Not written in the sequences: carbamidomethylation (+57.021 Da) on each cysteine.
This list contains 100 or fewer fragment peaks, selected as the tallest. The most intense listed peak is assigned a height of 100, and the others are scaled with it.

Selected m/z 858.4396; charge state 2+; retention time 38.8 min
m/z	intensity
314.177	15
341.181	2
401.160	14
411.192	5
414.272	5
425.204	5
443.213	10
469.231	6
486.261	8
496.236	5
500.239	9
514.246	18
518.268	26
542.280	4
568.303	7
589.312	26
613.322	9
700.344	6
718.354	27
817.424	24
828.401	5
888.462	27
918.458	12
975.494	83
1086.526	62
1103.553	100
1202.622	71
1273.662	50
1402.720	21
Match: LAEEAVQSAVEAWGQK - 99%
Elemental formula: C75H118N20O26
Calculated mass: 1714.8526 Da
Precursor mass error: +7.0 ppm
Bonds covered: 10 of 15
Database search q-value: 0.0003
Residues the ladder does not order: L1-E3, W13-K16
Identified fragments:
y10+ 1103.553
y9+ 975.494
y11+ 1202.622
y10-NH3+ 1086.526
y12+ 1273.662
y6+ 718.354
y8+ 888.462
y5+ 589.312
y4+ 518.268
y7+ 817.424
y13+ 1402.720
b5+ 514.246
b3+ 314.177
b4+ 443.213
b6+ 613.322
a5+ 486.261
y6-H2O+ 700.344
b5-H2O+ 496.236
b4-H2O+ 425.204

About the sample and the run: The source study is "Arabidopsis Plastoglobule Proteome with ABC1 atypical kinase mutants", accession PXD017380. Sample from Arabidopsis thaliana. Recorded for this sample: strain: Col-0; time: 2.5 weeks growth; medium: soil, 16 hour photoperiod. enzyme=trypsin. For these measurements the instrument was Q Exactive.